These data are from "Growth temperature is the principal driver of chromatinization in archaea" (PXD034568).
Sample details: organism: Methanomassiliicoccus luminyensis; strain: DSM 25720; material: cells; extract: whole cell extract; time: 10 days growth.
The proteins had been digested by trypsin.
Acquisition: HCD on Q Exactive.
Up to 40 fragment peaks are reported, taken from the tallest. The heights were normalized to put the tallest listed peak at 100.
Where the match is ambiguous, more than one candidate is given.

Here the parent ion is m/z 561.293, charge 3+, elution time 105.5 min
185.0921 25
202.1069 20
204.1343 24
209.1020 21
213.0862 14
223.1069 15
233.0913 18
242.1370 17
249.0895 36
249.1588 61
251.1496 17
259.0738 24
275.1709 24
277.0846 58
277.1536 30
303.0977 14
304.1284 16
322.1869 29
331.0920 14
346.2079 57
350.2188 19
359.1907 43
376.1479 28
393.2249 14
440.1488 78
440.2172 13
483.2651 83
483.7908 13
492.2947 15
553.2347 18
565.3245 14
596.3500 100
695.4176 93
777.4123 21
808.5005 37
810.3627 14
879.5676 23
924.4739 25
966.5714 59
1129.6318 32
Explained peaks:
- 204.1343: y_2
- 275.1709: y_3
- 346.2079: y_4
- 483.2651: y_5
- 242.1370: y_5^2
- 596.3500: y_6
- 695.4176: y_7
- 808.5005: y_8
- 966.5714: y_10
- 483.7908: y_10^2
- 1129.6318: y_11
- 565.3245: y_11^2
- 277.0846: b_2
- 440.1488: b_3
- 553.2347: b_4
- 213.0862: b_2-CH4SO
- 259.0738: b_2-H2O
- 376.1479: b_3-CH4SO
- 810.3627: b_7-CH4SO
- 249.0895: a_2
- 209.1020: int(HA)
- 249.1588: int(YI-CO)
- 251.1496: int(LH)
- 277.1536: int(YI)
- 322.1869: int(LHA)
- 350.2188: int(VLH)
- 393.2249: int(LHAA)
- 440.2172: int(YIY)
Proposed sequence: M(ox)EYIYSALVLHAAGK
Probability correct: 0.99
Share of listed intensity explained: 81%; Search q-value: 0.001; Protein match: Large ribosomal subunit protein P1 (rpl12p, R9T4G7); Observed mass: 1680.857 Da; Order taken from the database: M1-E2, S6-A7, G14-K15